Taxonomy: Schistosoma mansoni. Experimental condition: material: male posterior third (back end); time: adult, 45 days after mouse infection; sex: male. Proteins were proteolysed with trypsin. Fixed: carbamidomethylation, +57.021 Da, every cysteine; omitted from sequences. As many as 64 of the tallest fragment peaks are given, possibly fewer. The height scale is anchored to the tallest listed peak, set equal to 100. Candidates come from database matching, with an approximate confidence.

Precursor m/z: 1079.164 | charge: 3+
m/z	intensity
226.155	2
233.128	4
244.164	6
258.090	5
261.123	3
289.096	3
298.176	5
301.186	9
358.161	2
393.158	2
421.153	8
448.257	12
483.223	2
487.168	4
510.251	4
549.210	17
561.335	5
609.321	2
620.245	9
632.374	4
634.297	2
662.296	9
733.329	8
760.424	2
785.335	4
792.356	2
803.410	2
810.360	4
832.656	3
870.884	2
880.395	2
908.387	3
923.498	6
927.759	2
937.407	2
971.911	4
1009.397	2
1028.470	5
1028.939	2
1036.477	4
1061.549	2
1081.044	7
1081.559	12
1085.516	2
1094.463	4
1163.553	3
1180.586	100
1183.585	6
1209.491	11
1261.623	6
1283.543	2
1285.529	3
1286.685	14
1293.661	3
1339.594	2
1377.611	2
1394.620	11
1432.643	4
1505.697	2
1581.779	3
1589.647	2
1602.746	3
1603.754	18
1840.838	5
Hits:
#1 TLTAGSHCEHDGKPYCQIPCYQALFGPK, probability 0.90
Matched intensity: 63%; Backbone bonds with an ion: 12 of 27; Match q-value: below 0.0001; Measured neutral mass: 3234.470 Da
Labelled peaks: y2-18 226.16 | int(PY-28) 233.13 | y2 244.16 | int(PC) 258.09 | int(PY) 261.12 | int(CQ) 289.10 | b3-18 298.18 | y3 301.19 | int(PYC) 421.15 | y4 448.26 | int(PYCQ) 549.21 | y5 561.34 | int(PCYQA) 620.25 | y6 632.37 | int(PYCQI) 662.30 | int(PCYQAL) 733.33 | y7 760.42 | b8-18 810.36 | y8 923.50 | b17(2+) 971.91 | b10 1094.46 | y10-17 1163.55 | y10 1180.59 | b11 1209.49 | y11 1293.66 | b13 1394.62